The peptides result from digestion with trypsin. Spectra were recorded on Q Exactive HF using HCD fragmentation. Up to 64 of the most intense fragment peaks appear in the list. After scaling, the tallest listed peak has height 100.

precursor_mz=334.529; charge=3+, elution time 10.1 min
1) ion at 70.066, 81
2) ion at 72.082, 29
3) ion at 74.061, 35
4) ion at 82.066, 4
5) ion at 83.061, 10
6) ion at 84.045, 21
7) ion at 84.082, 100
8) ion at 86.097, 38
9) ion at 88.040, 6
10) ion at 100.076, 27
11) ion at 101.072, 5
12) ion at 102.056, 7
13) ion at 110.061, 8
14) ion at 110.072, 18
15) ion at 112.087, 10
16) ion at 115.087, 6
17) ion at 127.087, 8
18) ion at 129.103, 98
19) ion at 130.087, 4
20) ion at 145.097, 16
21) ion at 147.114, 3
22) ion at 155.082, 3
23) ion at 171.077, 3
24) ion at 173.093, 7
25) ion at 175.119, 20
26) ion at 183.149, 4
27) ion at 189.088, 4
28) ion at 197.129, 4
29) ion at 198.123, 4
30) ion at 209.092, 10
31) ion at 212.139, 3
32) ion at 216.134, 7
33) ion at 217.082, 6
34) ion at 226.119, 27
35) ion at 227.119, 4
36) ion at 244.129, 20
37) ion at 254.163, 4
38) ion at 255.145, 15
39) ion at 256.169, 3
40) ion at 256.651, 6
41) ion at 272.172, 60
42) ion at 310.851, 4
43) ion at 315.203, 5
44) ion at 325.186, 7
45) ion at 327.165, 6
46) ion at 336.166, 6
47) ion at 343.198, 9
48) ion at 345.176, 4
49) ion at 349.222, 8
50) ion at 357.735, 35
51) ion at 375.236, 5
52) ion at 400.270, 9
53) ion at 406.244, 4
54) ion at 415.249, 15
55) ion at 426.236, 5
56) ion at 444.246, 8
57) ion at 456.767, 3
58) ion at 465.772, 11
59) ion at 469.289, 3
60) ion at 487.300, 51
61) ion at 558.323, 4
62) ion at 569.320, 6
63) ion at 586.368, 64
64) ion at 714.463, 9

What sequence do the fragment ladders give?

The precursor, m/z 334.529 with charge state 3+, has neutral mass 1000.565 Da.

Stepping through the y ions from the C-terminus, beginning from water plus a proton (19.018):
y1 175.119: +156.101 = R
y2 272.172: +97.053 = P
y3 400.270: +128.098 = K
y4 487.300: +87.030 = S
y5 586.368: +99.068 = V
y6 714.463: +128.095 = K
Difference between MH+ and the last y ion: 287.11 = a mass that would fit T + W

From these steps alone: [287.11 Da]KVSKPR.

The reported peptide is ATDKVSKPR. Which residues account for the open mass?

- ATD: calculated 287.112, observed 287.11
The peptide's calculated mass is 1000.567 Da.

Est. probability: 99%
Fragment assignments:
- y1, 175.119
- y2, 272.172
- y3, 400.270
- y4, 487.300
- y5, 586.368
- y6, 714.463
- y6²⁺, 357.735
- y7²⁺, 415.249
- y8²⁺, 465.772
- y8³⁺, 310.851
- b2, 173.093
- y2-H2O, 254.163
- y2-NH3, 255.145
- y4-H2O, 469.289
- y6-NH3²⁺, 349.222
- y7-H2O²⁺, 406.244
- y8-H2O²⁺, 456.767
- b2-H2O, 155.082
- a2, 145.097
- internal TD-CO, 189.088
- internal SK-H2O, 198.123
- internal SK, 216.134
- internal TD, 217.082
- internal DK, 244.129
- internal KVS, 315.203
- internal TDK-H2O, 327.165
- internal DKV, 343.198
- internal TDK, 345.176
- internal TDKV, 444.246
- imm P, 70.066
- imm V, 72.082
- imm T, 74.061
- imm K-NH3, 84.082
- imm D, 88.040
- imm R-NH3, 112.087